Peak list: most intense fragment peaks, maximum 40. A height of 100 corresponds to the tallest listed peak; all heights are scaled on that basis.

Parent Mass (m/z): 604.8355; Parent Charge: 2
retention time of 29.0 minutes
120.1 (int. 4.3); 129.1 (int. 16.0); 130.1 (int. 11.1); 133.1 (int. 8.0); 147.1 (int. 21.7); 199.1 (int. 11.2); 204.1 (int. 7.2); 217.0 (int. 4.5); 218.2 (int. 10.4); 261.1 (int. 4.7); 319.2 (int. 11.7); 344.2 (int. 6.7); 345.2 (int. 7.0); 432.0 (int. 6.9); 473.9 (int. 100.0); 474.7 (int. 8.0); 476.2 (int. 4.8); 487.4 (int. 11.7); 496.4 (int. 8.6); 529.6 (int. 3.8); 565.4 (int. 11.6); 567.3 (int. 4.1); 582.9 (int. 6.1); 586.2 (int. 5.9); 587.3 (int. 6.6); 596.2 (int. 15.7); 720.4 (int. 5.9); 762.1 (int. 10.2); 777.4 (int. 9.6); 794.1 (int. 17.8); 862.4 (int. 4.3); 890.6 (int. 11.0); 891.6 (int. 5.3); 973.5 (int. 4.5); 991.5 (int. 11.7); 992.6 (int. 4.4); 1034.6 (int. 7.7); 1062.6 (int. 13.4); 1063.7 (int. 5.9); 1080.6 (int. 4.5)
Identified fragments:
129.1  y1-H2O
147.1  y1
218.2  y2
319.2  y3
473.9  y9++
476.2  b4
487.4  b9-H2O++
496.4  b9++
596.2  precursor-H2O++
777.4  b7
862.4  a8
890.6  b8
891.6  b8 isotope
973.5  b9-H2O
991.5  b9
992.6  b9 isotope
1034.6  a10
1062.6  b10
1063.7  b10 isotope
Proposed peptides:
1) FDGRLSTITAK, confident, 99%
Modified residues: none | Formula: C53H89N15O17 | Precursor error: +0.3 ppm | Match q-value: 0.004 | Source protein: SLH domain-containing protein (Ccel_3398, B8I1Q1) | Protein positions: 786-796 | Residues the ladder does not order: F1-D2, G3-R4, L5-T7

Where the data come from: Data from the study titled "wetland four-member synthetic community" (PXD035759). Cell pellets lysed in SDS/DTT buffer at 60 °C, TCA/acetone precipitation, filter-aided sample preparation with Trypsin/LysC digestion; 2D-LC-MS/MS, label-free, on an Orbitrap instrument. Conditions of this sample: organism: Ruminiclostridium cellulolyticum + Desulfovibrio vulgaris + Methanospirillum hungatei + Methanosaeta concilii; strain: H10 + Hildenborough + JF-1 + GP6; material: cells (quad-culture cell pellet); medium: modified VM medium with 10 g/L cellulose. The protease used was trypsin. Spectra from LTQ Orbitrap Elite, fragmentation method HCD. Low-resolution MS/MS; allow 0.5 m/z on fragment masses.